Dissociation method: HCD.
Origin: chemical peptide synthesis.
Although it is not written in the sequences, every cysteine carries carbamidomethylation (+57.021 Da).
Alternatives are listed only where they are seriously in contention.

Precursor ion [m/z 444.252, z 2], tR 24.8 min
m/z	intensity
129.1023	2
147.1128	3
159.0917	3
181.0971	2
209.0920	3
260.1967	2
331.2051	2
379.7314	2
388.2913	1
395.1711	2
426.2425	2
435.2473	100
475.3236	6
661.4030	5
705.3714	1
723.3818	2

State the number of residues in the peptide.
A total of 7 residues.

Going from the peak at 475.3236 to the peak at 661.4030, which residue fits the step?
A residue mass of 186.0793, that of tryptophan (W), matches the observed gap of 186.0794.

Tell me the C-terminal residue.
The residue is lysine (K).

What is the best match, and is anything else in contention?
EPWSKLK (0.99)

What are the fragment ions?
  147.11 y1
  260.20 y2
  388.29 y3
  475.32 y4
  661.40 y5
  331.21 y5++
  379.73 y6++
  129.10 y1-H2O
  209.09 b2-H2O
  395.17 b3-H2O
  723.38 b6-H2O
  435.25 prec-H2O++
  159.09 immonium W